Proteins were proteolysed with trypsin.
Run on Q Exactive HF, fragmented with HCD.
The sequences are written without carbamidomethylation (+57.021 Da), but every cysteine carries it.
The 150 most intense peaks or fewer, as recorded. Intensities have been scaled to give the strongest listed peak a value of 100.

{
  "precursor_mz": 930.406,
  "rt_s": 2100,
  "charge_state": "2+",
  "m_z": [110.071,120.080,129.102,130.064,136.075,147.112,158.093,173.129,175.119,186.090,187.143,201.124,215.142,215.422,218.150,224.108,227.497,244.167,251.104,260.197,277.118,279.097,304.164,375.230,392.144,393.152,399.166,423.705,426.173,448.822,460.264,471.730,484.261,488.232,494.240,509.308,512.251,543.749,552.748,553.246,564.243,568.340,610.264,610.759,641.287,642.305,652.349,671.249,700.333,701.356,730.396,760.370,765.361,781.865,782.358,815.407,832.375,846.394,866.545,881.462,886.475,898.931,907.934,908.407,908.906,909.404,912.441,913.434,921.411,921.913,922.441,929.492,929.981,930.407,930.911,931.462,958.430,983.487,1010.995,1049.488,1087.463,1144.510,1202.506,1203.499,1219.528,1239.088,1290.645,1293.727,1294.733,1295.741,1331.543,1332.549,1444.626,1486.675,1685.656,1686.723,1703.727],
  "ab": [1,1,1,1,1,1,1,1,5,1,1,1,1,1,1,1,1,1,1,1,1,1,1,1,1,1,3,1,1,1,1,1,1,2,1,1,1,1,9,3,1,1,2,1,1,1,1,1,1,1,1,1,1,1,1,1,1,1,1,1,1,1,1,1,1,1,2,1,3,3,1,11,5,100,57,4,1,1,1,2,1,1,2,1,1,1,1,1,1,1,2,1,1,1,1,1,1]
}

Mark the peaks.
158.093 y1-NH3, 175.119 y1, 187.143 internal TL-CO, 215.142 internal TL, 304.164 y2, 399.166 b3, 460.264 y3, 488.232 y7++, 494.240 b4-H2O, 512.251 b4, 543.749 y8-H2O++, 552.748 y8++, 553.246 y8++ 13C, 610.264 y9++, 641.287 b5, 700.333 y5-NH3, 781.865 y12++, 846.394 y6, 921.411 parent-H2O++, 921.913 parent-H2O++ 13C, 930.407 parent++, 930.911 parent++ 13C, 958.430 y7-NH3, 1087.463 y8-NH3, 1202.506 y9-NH3, 1203.499 y9-NH3 13C, 1219.528 y9, 1331.543 y10-NH3, 1332.549 y10-NH3 13C, 1444.626 y11-NH3

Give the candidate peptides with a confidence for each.
[Gln->pyro-Glu]-QWTLEDEEEQERER
Certainty: near certain, 99%

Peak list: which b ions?
b3, b4 and b5.

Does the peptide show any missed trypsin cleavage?
Missed sites: 1, after R12.

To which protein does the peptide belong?
Ladinin 1 (LAD1, A0A3S5ZP82), residues 17 to 30.

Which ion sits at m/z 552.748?
Assignment for m/z 552.748: y8++, i.e. the last 8 residues (EEEQERER), charge 2+.